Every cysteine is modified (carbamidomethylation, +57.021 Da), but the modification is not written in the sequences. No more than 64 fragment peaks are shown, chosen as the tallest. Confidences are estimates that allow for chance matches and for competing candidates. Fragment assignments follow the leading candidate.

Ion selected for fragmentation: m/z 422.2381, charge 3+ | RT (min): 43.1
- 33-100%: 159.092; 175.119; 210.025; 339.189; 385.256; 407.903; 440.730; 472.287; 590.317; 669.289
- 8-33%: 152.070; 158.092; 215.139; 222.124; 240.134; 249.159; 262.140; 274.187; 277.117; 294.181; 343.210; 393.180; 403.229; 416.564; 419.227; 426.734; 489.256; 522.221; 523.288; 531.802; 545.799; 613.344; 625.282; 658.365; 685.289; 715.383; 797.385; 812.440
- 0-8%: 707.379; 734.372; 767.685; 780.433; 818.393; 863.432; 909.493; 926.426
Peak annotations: 175.119 y1 +R, 385.256 y3 +PL, 472.287 y4 +S, 658.365 y5 +W, 715.383 y6 +G, 812.440 y7 +P, 909.493 y8 +P, 440.730 b7++, 489.256 b8++ +P, 545.799 b9++ +L, 158.092 y1-NH3, 339.189 b2-NH3, 590.317 b5-NH3, 863.432 b7-NH3, 416.564 prec-NH3+++, 159.092 imm W
Call: (+43.01)-RRPPGWSPLR
Match probability: 85%
Also possible: none of these, 15%
PTMs: carbamylation on the N-terminus; Monoisotopic mass: 1263.6949 Da; Error: -1.9 ppm; Cleavages seen: 8 of 9; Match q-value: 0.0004; Observed mass: 1263.692 Da; Order taken from the database: R1-R2

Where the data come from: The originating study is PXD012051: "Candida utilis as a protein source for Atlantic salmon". Source organism: Salmo salar. Sample details: material: blood plasma. Digestion enzyme: trypsin. Recorded on Q Exactive.